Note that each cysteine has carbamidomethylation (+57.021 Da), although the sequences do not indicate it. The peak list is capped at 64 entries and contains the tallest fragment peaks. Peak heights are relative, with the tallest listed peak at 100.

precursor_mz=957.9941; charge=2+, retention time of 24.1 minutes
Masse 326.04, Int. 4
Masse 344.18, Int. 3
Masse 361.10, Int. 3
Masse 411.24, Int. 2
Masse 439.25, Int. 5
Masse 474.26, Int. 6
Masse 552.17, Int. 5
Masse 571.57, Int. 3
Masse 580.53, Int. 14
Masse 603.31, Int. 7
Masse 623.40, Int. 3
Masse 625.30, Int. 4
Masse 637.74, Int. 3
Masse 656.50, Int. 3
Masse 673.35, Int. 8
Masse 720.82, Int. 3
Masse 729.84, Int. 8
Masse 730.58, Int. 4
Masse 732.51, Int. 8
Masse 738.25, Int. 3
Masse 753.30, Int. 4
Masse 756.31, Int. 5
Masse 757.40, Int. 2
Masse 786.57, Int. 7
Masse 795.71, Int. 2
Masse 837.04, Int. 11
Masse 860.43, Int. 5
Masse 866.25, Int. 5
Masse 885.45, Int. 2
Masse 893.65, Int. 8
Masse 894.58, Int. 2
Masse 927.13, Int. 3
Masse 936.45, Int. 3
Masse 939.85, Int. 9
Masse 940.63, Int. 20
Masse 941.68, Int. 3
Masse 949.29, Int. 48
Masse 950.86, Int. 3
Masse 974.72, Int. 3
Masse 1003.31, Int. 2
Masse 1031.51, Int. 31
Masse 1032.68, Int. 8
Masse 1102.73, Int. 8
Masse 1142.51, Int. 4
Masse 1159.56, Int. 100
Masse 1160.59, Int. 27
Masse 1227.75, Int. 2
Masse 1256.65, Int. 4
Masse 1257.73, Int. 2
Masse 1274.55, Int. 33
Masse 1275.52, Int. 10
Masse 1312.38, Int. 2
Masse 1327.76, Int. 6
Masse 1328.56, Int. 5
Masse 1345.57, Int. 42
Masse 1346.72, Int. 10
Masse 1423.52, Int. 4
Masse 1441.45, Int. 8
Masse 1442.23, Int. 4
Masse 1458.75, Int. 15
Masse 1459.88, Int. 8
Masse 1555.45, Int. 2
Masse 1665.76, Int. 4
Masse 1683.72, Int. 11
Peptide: ELTIIADGAGNKEEIEGR (confidence 0.99)
Mods: none; Calculated mass: 1913.9694 Da; Explained intensity: 80%; Cleavages seen: 14 of 17; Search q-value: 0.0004; Source protein: Chaperonin GroEL (groL, A0A136WF42); Precursor neutral mass: 1913.974 Da
Fragment annotation: b3-H2O at 326.04, y3 at 361.10, b4-H2O at 439.25, y4 at 474.26, y11++ at 580.53, y5 at 603.31, b6-H2O at 623.40, y12++ at 637.74, y13++ at 673.35, y14++ at 729.84, b7-H2O at 738.25, b7 at 756.31, b7 M+1 at 757.40, y15++ at 786.57, y16++ at 837.04, y7 at 860.43, y17++ at 893.65, prec-H2O++ at 949.29, y9 at 1031.51, y9 M+1 at 1032.68, y10 at 1102.73, y11-NH3 at 1142.51, y11 at 1159.56, y11 M+1 at 1160.59, y12-H2O at 1256.65, y12-H2O M+1 at 1257.73, y12 at 1274.55, y12 M+1 at 1275.52, y13-H2O at 1327.76, y13 at 1345.57, y13 M+1 at 1346.72, y14 at 1458.75, y14 M+1 at 1459.88, b16-H2O at 1665.76, b16 at 1683.72

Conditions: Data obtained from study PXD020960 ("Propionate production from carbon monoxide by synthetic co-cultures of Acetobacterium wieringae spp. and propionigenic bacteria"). The study's record names Acetobacterium wieringae and Anaerotignum neopropionicum DSM 3847. Conditions of this sample: strain: Acetobacterium wieringae strain JM + Anaerotignum neopropionicum DSM 3847; material: cell pellet; treatment: carbon monoxide with 20 mM acetate; medium: basal medium with 1 mM formate, 0.1 g/L yeast extract, 20 mM acetate, CO/N2/CO2 (50:30:20) headspace; time: day 4; extract: SDS lysate, in-gel trypsin digest; fraction: gel slice 2. Proteins were proteolysed with trypsin. Instrument and fragmentation method: LTQ Orbitrap, CID. Fragment m/z values are accurate only to about 0.5.